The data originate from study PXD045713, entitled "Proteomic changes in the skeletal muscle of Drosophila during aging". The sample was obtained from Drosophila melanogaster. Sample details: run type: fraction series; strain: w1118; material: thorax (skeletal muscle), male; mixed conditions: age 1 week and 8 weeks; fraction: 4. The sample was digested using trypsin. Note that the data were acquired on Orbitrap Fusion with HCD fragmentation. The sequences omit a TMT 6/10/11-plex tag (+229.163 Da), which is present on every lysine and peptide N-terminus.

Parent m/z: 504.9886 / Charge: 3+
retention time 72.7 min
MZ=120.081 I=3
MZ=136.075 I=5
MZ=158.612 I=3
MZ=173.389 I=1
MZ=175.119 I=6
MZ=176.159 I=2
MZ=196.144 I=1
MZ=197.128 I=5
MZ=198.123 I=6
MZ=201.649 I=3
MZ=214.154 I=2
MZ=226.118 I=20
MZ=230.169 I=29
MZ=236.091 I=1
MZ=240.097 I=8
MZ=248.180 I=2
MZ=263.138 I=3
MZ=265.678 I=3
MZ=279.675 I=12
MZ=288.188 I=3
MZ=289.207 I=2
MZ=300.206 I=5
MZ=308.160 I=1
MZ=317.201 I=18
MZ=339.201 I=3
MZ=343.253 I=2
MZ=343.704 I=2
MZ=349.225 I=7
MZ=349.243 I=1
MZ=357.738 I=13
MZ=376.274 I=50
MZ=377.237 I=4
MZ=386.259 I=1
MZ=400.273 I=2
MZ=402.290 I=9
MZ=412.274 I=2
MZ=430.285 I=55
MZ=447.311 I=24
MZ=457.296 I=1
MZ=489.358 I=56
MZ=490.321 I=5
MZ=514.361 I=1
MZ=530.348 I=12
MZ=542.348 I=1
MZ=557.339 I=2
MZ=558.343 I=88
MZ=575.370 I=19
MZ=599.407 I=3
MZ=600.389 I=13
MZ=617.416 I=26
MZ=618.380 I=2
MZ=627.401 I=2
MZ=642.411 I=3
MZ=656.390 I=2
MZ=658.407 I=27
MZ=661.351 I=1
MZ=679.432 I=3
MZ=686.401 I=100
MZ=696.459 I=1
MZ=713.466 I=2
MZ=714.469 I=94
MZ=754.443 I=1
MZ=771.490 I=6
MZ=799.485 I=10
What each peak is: internal PQ-CO (198.123), internal PQ (226.118), tag ion (230.169), a1 (289.207), b1 (317.201), internal QIP (339.201), y4-NH3++ (349.225), y4++ (357.738), y1 (376.274), a2 (402.290), b2-H2O (412.274), b2 (430.285), y2 (489.358), a3 (530.348), b3 (558.343), y3-H2O (599.407), y3-NH3 (600.389), y3 (617.416), a4 (658.407), b4 (686.401), y4-H2O (696.459), y4 (714.469), a5 (771.490), b5 (799.485)
Assignment: SLQQIPQLK 0.99
Molecular formula: C63[13C]8H123N15[15N]2O18
Theoretical neutral mass: 1511.9441 Da
Precursor error: -0.1 ppm
Cleavages seen: 8 of 8